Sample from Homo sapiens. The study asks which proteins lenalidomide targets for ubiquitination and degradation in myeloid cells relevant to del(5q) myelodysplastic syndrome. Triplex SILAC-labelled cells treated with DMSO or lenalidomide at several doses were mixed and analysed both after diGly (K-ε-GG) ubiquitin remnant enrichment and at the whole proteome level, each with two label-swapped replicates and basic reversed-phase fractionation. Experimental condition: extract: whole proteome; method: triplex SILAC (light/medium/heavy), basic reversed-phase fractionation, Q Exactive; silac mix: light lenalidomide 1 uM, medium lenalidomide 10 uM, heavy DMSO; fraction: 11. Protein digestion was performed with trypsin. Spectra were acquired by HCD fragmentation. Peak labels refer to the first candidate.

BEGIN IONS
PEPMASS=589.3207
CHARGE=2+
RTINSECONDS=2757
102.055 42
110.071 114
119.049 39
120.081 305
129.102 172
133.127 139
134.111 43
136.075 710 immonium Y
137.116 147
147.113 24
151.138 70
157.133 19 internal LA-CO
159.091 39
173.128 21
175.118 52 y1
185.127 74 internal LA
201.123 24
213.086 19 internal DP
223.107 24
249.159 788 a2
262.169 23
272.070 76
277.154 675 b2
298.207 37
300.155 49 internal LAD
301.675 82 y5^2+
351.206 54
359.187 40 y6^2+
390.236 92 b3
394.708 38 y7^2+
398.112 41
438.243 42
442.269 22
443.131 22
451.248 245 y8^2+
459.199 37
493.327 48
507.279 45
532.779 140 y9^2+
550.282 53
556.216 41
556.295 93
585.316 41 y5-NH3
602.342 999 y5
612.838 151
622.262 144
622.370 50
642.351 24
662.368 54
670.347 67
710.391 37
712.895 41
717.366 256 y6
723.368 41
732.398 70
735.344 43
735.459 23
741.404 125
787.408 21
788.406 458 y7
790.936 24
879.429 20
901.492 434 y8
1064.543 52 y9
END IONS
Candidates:
#1 LYLADPMKAR: 0.99
Monoisotopic mass: 1176.6325 Da
Precursor mass error: -4.8 ppm
Cleavages seen: 6 of 9
From protein: Signal recognition particle 9 kDa protein (SRP9, P49458)
Location: 17-26
Organism: Homo sapiens
Observed mass: 1176.627 Da